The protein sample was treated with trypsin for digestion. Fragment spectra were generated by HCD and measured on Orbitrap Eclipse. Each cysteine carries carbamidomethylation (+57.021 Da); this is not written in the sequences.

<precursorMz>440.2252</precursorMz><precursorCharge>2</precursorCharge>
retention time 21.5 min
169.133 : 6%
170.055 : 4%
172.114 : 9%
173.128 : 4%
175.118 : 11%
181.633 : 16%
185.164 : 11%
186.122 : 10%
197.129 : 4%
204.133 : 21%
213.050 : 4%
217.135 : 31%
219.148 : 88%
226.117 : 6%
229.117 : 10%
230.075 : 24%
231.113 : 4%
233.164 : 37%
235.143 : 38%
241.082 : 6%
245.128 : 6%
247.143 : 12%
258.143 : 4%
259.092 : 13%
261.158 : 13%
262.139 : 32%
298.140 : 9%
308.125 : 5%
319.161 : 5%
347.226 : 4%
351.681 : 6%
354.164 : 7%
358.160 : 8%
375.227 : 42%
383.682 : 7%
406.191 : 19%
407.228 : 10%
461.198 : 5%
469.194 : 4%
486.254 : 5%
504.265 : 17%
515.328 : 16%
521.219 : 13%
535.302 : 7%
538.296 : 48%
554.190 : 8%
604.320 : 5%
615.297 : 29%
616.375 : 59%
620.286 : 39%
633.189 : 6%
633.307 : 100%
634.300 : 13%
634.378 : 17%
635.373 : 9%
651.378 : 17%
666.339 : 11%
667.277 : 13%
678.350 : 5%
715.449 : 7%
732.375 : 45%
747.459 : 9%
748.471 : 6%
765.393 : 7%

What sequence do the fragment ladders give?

With m/z 440.2252 and charge 2+, the precursor has a neutral mass of 878.436 Da.

y series, read from the C-terminus, beginning at water plus a proton (19.018):
y2 262.139: +243.121 = a gap that could be D + K, or R + S
y3 375.227: +113.088 = L/I
y4 504.265: +129.038 = E
y5 633.307: +129.042 = E
y6 732.375: +99.068 = V
Last y ion to whole peptide (MH+): 147.07 = F

These steps get as far as FVEEL[gap 243.121], leaving the gaps open. Leu and Ile weigh the same, so both are written L.

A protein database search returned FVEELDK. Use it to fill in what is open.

DK accounts for the 243.121 gap (calc. 243.122).
Calculated mass 878.439 Da; observed 878.436 Da.

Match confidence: 0.98
Explained peaks:
262.14 → y2
375.23 → y3
504.27 → y4
633.31 → y5
732.38 → y6
247.14 → b2
486.25 → y4-H2O
615.30 → y5-H2O
219.15 → a2
358.16 → int. VEE